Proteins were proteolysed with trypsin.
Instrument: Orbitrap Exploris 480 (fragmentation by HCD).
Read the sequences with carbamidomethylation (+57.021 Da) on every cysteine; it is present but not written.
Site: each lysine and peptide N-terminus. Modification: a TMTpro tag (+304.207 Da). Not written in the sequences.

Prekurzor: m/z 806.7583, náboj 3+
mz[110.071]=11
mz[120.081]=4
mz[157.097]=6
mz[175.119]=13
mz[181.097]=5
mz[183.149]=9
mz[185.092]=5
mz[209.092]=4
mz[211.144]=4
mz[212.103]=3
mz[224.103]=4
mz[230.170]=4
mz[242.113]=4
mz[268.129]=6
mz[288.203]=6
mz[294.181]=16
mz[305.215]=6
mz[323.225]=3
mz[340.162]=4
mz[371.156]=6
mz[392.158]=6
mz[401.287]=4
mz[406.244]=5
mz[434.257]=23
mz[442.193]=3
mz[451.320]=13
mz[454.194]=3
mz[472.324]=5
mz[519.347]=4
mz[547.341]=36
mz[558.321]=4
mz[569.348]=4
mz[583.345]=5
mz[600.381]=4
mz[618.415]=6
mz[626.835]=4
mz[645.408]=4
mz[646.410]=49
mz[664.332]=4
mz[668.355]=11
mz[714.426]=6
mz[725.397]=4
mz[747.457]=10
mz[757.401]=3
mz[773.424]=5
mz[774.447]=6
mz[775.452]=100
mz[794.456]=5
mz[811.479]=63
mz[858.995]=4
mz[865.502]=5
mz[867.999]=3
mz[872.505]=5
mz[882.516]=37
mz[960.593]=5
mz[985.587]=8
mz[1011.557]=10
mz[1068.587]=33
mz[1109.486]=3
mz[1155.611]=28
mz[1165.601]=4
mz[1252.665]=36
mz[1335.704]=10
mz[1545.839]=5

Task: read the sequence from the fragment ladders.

From precursor m/z 806.7583 and charge 3+, the neutral mass comes to 2417.253 Da.

From the C-terminus, the y series, with water plus one proton (19.018) as its origin:
y1 175.119: +156.101 = R
y2 288.203: +113.084 = L/I
y3 401.287: +113.084 = L/I
y4 472.324: +71.037 = A
y5 600.381: +128.057 = Q
y6 714.426: +114.045 = N
y7 811.479: +97.053 = P
y8 882.516: +71.037 = A
y9 1011.557: +129.041 = E
y10 1068.587: +57.030 = G
y11 1155.611: +87.024 = S
y12 1252.665: +97.054 = P
From the last y ion to the whole peptide (MH+): 1165.60 = residues left unassigned

b series, reading in from the N-terminus, initial value a proton (1.007):
b1 434.257: +433.250 = E with the terminal +304.21
b2 547.341: +113.084 = L/I
b3 646.410: +99.069 = V
b4 775.452: +129.042 = E
b5 872.505: +97.053 = P
b6 985.587: +113.082 = L/I

Across the two ladders, b 985.587 to the complement of y 1252.665: 181.02 = T(+79.97)

For the matched peptide, ELVEPLT[Phospho]PSGEAPNQALLR, the calculated mass is 2417.253 Da. The ladders do not distinguish L from I.

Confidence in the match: almost certain, 99%
Annotation: 157.097 (int PS-CO) | 175.119 (y1) | 183.149 (int PL-CO) | 185.092 (int PS) | 211.144 (int PL) | 212.103 (int PN) | 224.103 (int PSG-H2O) | 242.113 (int PSG) | 288.203 (y2) | 305.215 (tag ion) | 340.162 (int PNQ) | 371.156 (int PSGE) | 392.158 (int PLT[Phospho]) | 401.287 (y3) | 406.244 (y7 2+) | 434.257 (b1) | 442.193 (int PSGEA) | 472.324 (y4) | 519.347 (a2) | 547.341 (b2) | 600.381 (y5) | 618.415 (a3) | 626.835 (y12 2+) | 646.410 (b3) | 668.355 (y13-H3PO4 2+) | 714.426 (y6) | 747.457 (a4) | 773.424 (y15-H3PO4 2+) | 775.452 (b4) | 794.456 (y7-NH3) | 811.479 (y7) | 872.505 (b5) | 882.516 (y8) | 985.587 (b6) | 1011.557 (y9) | 1068.587 (y10) | 1155.611 (y11) | 1252.665 (y12) | 1335.704 (y13-H3PO4) | 1545.839 (y15-H3PO4)